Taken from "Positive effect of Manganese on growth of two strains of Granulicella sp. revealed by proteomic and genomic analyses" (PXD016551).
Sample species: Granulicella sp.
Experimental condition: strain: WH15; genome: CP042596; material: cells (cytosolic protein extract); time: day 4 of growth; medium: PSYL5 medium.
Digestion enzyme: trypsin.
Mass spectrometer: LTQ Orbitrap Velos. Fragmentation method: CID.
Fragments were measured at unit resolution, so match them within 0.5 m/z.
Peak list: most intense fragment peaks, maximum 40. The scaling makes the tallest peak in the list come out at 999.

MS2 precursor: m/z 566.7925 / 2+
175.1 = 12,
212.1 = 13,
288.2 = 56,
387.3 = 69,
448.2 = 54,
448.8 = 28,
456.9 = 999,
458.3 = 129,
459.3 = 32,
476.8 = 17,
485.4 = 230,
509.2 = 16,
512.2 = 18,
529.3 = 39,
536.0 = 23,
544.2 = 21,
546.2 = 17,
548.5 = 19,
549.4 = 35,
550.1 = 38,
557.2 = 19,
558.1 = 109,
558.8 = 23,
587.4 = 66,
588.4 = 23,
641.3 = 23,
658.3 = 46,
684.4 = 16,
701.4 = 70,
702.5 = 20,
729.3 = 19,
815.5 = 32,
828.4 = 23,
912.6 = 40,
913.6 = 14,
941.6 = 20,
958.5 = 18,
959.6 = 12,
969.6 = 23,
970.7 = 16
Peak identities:
456.9	y8^2
485.4	y9^2
458.3	y4
558.1	p-18^2
701.4	y6
387.3	y3
587.4	y5
288.2	y2
658.3	b6-17
912.6	y8
529.3	b5-17
815.5	y7
459.3	y4+i
969.6	y9
588.4	y5+i
828.4	b8-17
702.5	y6+i
958.5	b9
546.2	b5
970.7	y9+i
913.6	y8+i
959.6	b9+i
Peptide: YGPNNEAVIR 99%
Molecular formula: C49H77N15O16
Theoretical neutral mass: 1131.5673 Da
Error: +2.8 ppm
Intensity explained: 83%
From protein: Small ribosomal subunit protein uS8 (rpsH, A0A4Q0SXL3)
Residues: 67-76
Neutral mass: 1131.570 Da
Order taken from the database: none